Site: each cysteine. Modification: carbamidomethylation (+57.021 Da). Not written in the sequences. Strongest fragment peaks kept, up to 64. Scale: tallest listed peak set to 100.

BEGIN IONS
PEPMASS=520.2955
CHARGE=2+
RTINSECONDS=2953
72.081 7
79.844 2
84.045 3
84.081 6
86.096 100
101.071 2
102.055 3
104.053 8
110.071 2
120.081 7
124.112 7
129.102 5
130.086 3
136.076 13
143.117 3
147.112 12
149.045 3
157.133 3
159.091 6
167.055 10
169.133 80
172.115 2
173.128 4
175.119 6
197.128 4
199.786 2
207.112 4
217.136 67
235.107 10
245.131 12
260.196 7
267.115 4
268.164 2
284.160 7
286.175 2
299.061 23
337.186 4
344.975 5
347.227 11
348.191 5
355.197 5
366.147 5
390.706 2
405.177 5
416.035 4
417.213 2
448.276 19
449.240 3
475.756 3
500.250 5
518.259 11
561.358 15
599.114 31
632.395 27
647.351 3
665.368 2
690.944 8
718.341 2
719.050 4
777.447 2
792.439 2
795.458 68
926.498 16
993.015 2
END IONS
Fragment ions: y1 at 147.112, y2 at 260.196, y3 at 347.227, y4 at 448.276, y5 at 561.358, y6 at 632.395, y7 at 795.458, y8 at 926.498, b2 at 245.131, y1-H2O at 129.102, y1-NH3 at 130.086, y7-H2O at 777.447, a2 at 217.136, int(YA-CO) at 207.112, int(YA) at 235.107, int(AIT-H2O) at 268.164, int(AIT) at 286.175, int(YAI) at 348.191, int(MYA) at 366.147, int(YAIT) at 449.240, Imm-K-NH3 at 84.081, Imm-L/I at 86.096, Imm-M at 104.053, Imm-Y at 136.076
Best candidate: IMYAITSIK
Match confidence: confident, 99%
Modified residues: none | Precursor mass error: -1.8 ppm | Share of listed intensity explained: 60% | Bonds covered: 8 of 8 | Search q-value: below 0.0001 | Protein match: Small ribosomal subunit protein uS13 (G4VH28) | Location: 26-34

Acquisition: Taxonomy: Schistosoma mansoni. Sample conditions: material: esophageal fragment of adult worm; time: adult, 45 days after mouse infection. Proteolytic enzyme: trypsin. Note that the instrument was Q Exactive HF.